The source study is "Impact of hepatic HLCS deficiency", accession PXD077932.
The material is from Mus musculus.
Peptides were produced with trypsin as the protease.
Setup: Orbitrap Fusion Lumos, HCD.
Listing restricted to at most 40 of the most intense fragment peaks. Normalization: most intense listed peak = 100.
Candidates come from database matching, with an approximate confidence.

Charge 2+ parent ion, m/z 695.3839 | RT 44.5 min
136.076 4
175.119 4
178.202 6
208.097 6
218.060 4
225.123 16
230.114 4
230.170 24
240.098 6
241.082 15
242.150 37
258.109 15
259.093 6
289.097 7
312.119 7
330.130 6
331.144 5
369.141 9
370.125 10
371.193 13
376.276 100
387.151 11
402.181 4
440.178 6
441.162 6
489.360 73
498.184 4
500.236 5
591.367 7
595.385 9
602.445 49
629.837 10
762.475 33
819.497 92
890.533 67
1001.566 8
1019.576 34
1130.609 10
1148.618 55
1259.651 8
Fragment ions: [(218.060, "internal-GC[Carbamidomethyl]"), (225.123, "b2-NH3"), (230.114, "internal-QE-CO"), (230.170, "tag ion"), (240.098, "internal-QE-H2O"), (241.082, "internal-EE-H2O"), (242.150, "b2"), (258.109, "internal-QE"), (259.093, "internal-EE"), (289.097, "internal-AGC[Carbamidomethyl]"), (312.119, "internal-EEA-H2O"), (330.130, "internal-EEA"), (331.144, "internal-GC[Carbamidomethyl]L"), (369.141, "internal-QEE-H2O"), (371.193, "b3"), (376.276, "y1"), (387.151, "internal-QEE"), (402.181, "internal-AGC[Carbamidomethyl]L"), (489.360, "y2"), (500.236, "b4"), (602.445, "y3"), (629.837, "y9-H2O++"), (762.475, "y4"), (819.497, "y5"), (890.533, "y6"), (1001.566, "y7-H2O"), (1019.576, "y7"), (1130.609, "y8-H2O"), (1148.618, "y8"), (1259.651, "y9-NH3")]
Ranking: {"IQEEAGC[Carbamidomethyl]LIK[TMT6plex]": "99%"}
PTMs: carbamidomethylation on C7 and a TMT 6/10/11-plex tag on K10
Chemical formula: C57[13C]4H105N14[15N]O19S
Matched intensity: 92%
Backbone bonds with an ion: 8 of 9
Observed mass: 1388.753 Da
Order taken from the database: I1-Q2